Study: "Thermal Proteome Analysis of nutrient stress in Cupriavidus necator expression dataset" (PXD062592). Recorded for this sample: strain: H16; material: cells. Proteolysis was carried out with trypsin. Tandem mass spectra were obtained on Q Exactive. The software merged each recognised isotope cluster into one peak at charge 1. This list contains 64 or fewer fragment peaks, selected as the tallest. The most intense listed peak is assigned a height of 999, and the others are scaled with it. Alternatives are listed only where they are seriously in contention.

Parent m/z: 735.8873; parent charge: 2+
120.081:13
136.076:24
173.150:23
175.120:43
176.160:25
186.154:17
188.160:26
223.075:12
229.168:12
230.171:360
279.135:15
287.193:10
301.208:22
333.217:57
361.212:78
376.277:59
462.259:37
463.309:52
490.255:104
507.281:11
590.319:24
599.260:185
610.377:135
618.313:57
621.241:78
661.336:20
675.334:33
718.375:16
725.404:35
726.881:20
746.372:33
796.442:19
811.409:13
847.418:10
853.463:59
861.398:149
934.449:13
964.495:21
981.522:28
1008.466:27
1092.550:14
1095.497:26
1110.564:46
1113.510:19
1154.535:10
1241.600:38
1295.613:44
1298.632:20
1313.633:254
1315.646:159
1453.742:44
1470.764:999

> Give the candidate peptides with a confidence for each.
{"[TMT6plex]-MEQGADFSK[TMT6plex]": "secure"}

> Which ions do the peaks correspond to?
120.081 -> Imm-F | 230.171 -> cleaved tag | 333.217 -> a1 | 361.212 -> b1 | 376.277 -> y1 | 462.259 -> a2 | 463.309 -> y2 | 490.255 -> b2 | 590.319 -> a3 | 610.377 -> y3 | 618.313 -> b3 | 675.334 -> b4 | 718.375 -> a5 | 725.404 -> y4 | 726.881 -> precursor-H2O^2 | 746.372 -> b5 | 796.442 -> y5 | 853.463 -> y6 | 861.398 -> b6 | 964.495 -> y7-NH3 | 981.522 -> y7 | 1008.466 -> b7 | 1092.550 -> y8-H2O | 1095.497 -> b8 | 1110.564 -> y8 | 1470.764 -> precursor

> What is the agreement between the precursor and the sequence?
m/z calculated: 735.8868. Resulting error: +0.7 ppm.

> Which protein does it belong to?
ABC-type transporter, periplasmic component: HAAT family (livK2, Q0K7B6), residues 306 to 314.